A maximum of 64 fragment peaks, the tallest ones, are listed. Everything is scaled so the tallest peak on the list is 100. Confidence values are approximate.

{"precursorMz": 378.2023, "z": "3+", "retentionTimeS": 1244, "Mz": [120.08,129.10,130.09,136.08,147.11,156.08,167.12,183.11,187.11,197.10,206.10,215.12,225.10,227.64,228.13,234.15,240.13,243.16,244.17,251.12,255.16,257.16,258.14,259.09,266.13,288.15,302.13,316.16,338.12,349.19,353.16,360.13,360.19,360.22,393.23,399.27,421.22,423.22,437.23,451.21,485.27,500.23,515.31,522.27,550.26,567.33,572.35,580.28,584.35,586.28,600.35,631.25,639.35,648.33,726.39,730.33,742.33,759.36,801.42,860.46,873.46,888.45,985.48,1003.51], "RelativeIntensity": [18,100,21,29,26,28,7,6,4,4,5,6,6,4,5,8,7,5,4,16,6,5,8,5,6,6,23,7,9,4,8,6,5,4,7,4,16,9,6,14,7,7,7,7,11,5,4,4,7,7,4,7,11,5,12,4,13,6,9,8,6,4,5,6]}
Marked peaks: {"y1 +K": 147.11, "y5": 639.35, "y6 +S": 726.39, "y7 +F": 873.46, "y7(2+)": 437.23, "b5(2+)": 316.16, "b6 +Q": 759.36, "y1-H2O": 129.10, "y1-NH3": 130.09, "y2-H2O": 257.16, "y2-NH3": 258.14, "y4-NH3": 485.27, "b6-NH3": 742.33, "internal-SHQ": 353.16, "internal-FSHQ": 500.23, "Imm-F": 120.08}
Top hit: KMFSHQVQK, very high, 99%
Molecular formula: C50H81N15O13S
Theoretical neutral mass: 1131.5859 Da
Precursor mass error: -0.7 ppm
Intensity explained: 41%
Protein match: TRPM8 channel-associated factor 1 (TCAF1, Q9Y4C2)
Protein's organism: Homo sapiens
Neutral mass: 1131.585 Da
Residues the ladder does not order: K1-M2, V7-Q8

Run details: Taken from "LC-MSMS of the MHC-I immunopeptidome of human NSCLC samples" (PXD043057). The sample was prepared from Homo sapiens. Conditions of this sample: material: lung tumor tissue; clinical group: non-small cell lung carcinoma; extract: MHC class I immunoprecipitation (W6/32), eluted peptides. Keep in mind that nobody digested this sample with a protease before measuring it. The experiment used orbitrap as its mass spectrometer.